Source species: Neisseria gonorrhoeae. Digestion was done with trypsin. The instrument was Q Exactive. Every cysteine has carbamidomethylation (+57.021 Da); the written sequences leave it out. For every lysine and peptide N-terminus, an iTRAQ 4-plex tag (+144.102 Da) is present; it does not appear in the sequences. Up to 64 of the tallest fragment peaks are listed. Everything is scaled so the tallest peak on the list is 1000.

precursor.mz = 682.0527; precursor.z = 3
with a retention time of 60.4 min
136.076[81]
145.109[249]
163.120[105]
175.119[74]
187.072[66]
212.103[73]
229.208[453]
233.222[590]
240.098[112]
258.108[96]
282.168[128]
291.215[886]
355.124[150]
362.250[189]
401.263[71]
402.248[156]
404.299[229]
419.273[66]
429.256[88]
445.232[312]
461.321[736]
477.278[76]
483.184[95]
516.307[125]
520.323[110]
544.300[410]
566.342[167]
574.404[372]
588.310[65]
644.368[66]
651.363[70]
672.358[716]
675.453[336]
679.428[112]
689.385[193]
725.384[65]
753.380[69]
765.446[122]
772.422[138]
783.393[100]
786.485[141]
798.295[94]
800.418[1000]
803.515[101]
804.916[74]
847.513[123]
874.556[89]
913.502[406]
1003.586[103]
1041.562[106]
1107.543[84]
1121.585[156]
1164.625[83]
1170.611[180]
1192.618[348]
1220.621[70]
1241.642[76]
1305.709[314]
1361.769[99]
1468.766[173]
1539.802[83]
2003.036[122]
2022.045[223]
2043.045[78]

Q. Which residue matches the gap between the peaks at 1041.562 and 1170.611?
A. With a residue mass of 129.043, glutamate (E) matches the gap of 129.049.

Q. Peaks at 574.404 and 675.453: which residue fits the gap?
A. Observed 101.049, residue mass 101.048, matched to threonine (T).

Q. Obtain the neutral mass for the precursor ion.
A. Mass (neutral) 2043.136 Da, computed as (m/z − 1.00728) × 3.

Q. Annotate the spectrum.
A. 291.215 = y1 +K, 404.299 = y2 +L, 461.321 = y3 +G, 574.404 = y4 +L, 675.453 = y5 +T, 803.515 = y6 +Q, 874.556 = y7 +A, 1003.586 = y8 +E, 282.168 = b1 +H, 445.232 = b2 +Y, 544.300 = b3 +V, 672.358 = b4 +Q, 800.418 = b5 +Q, 913.502 = b6 +L, 1041.562 = b7 +Q, 1170.611 = b8 +E, 1241.642 = b9 +A, 786.485 = y6-NH3, 783.393 = b5-NH3, 516.307 = a3, 644.368 = a4, 772.422 = a5, 240.098 = internal QE-H2O, 258.108 = internal QE, 136.076 = imm Y, 145.109 = tag ion

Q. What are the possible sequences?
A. HYVQQLQEAQTLGLK - 0.99

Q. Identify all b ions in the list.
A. b1, b2, b3, b4, b5, b6, b7, b8 and b9.